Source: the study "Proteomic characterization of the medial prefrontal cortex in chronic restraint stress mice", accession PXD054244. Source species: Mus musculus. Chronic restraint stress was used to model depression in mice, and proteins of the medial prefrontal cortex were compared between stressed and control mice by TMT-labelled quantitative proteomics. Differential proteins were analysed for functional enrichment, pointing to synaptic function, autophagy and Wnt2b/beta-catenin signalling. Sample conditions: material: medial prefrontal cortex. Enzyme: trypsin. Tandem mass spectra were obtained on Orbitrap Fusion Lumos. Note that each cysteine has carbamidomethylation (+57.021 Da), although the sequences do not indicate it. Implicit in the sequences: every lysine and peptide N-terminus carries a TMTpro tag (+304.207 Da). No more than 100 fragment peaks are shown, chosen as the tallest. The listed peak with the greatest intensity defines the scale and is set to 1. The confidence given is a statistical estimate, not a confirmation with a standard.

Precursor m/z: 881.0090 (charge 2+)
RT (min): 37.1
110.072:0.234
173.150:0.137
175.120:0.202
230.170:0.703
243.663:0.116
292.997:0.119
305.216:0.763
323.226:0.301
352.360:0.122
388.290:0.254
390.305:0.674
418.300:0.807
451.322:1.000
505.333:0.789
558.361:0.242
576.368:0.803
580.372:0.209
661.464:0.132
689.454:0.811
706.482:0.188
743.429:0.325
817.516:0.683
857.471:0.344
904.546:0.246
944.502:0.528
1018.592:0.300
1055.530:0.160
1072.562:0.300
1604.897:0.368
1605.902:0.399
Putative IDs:
#1 LSALQSNYEK (confident)
Elemental formula: C66[13C]14H131N15[15N]4O24
Monoisotopic mass: 1759.9965 Da
Explained intensity: 74%
Species: Mus musculus
Precursor neutral mass: 1760.003 Da
Residues whose order the peaks leave open: none
Ion assignments: {"305.216": "cleaved tag", "390.305": "a1", "418.300": "b1", "451.322": "y1", "505.333": "b2", "558.361": "b3-H2O", "576.368": "b3", "580.372": "y2", "661.464": "a4", "689.454": "b4", "743.429": "y3", "817.516": "b5", "857.471": "y4", "904.546": "b6", "944.502": "y5", "1018.592": "b7", "1055.530": "y6-NH3", "1072.562": "y6"}